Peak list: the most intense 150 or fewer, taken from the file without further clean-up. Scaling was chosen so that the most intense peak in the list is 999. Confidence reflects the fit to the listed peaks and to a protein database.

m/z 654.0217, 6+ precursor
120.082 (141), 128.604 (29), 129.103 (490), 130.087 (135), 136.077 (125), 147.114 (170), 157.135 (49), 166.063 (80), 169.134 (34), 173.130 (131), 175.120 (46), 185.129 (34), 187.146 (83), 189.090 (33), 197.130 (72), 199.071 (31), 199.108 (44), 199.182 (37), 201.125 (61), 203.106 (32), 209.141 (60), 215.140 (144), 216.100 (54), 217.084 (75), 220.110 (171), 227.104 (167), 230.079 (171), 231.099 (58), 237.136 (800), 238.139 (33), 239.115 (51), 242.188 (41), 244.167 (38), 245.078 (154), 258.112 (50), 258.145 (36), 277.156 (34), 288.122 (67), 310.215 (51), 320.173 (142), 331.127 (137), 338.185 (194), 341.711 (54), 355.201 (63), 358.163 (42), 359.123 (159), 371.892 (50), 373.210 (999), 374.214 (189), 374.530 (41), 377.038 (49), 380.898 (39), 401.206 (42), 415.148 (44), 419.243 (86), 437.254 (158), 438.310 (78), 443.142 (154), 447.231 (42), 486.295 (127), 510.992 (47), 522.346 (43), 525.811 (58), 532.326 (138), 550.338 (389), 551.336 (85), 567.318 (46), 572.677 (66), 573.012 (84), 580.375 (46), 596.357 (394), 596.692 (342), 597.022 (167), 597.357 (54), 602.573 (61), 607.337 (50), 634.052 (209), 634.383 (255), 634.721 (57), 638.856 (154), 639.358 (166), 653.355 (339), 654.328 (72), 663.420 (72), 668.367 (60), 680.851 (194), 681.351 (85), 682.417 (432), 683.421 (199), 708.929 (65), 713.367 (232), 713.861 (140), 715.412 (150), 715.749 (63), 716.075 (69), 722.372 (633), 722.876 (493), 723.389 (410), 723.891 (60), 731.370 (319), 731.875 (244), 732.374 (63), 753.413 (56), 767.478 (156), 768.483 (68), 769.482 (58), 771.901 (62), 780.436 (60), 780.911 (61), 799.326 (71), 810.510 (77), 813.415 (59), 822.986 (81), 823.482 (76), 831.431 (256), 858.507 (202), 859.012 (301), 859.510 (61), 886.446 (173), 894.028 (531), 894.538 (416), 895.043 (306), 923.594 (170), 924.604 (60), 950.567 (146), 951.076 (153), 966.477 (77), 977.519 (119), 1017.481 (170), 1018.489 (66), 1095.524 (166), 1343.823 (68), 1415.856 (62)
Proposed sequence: VHTVLISTQHDETVTNDEIAADLKEHVIKPVIPEK [near certain]
Formula: C173H284N46O57; Calculated monoisotopic mass: 3918.0738 Da; Share of listed intensity explained: 71%; Protein: S-adenosylmethionine synthase 4 (METK4, Q9LUT2); Protein positions: 188-222; Organism: Arabidopsis thaliana; Neutral mass: 3918.087 Da; Residues the ladder does not order: V1-H2, S7-E12, D17-E18, D22-L23, K24-E25, P30-V31, P33-E34
Interpreted peaks: 147.114 y1, 373.210 y3, 486.295 y4, 682.417 y6, 341.711 y6^2, 810.510 y7, 923.594 y8, 580.375 y10^2, 708.929 y12^2, 822.986 y14^2, 858.507 y15^2, 572.677 y15^3, 894.028 y16^2, 596.357 y16^3, 950.567 y17^2, 634.052 y17^3, 715.412 y19^3, 753.413 y20^3, 237.136 b2, 338.185 b3, 437.254 b4, 550.338 b5, 663.420 b6, 680.851 b12^2, 731.370 b13^2, 780.911 b14^2, 831.431 b15^2, 966.477 b26^3, 129.103 y1-H2O, 130.087 y1-NH3, 258.145 y2-H2O, 355.201 y3-H2O, 320.173 b3-H2O, 419.243 b4-H2O, 532.326 b5-H2O, 722.372 b13-H2O^2, 771.901 b14-H2O^2, 209.141 a2, 522.346 a5, 157.135 internal-IA-CO, 169.134 internal-PV-CO, 173.130 internal-TV-CO, 185.129 internal-IA, 189.090 internal-ST, 197.130 internal-PV, 199.108 internal-PE-CO, 201.125 internal-TV, 216.100 internal-TN, 217.084 internal-DE-CO, 227.104 internal-PE, 230.079 internal-ND, 231.099 internal-ET, 239.115 internal-HT, 242.188 internal-LK, 245.078 internal-DE, 258.112 internal-AAD, 310.215 internal-PVI, 331.127 internal-TND, 358.163 internal-DEI, 359.123 internal-NDE, 438.310 internal-VIKP, 238.139 b2 iso1, 374.214 y3 iso1, 551.336 b5 iso1, 573.012 y15^3 iso1, 596.692 y16^3 iso1, 597.022 y16^3 iso2, 597.357 y16^3 iso3, 634.383 y17^3 iso1, 634.721 y17^3 iso2, 681.351 b12^2 iso1, 683.421 y6 iso1, 715.749 y19^3 iso1, 722.876 b13-H2O^2 iso1, 731.875 b13^2 iso1, 732.374 b13^2 iso2, 823.482 y14^2 iso1, 859.012 y15^2 iso1, 859.510 y15^2 iso2, 924.604 y8 iso1, 951.076 y17^2 iso1

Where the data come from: Taxon: Arabidopsis thaliana. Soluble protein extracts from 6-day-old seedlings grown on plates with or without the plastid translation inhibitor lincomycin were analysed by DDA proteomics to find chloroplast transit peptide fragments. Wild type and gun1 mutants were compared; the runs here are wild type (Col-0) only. The sample: strain: Col-0; genotype: wild type; material: seedlings (cotyledons); treatment: lincomycin; time: 6 days after sowing; extract: soluble protein fraction. Digestion enzyme: trypsin. The peptides were measured on Q Exactive.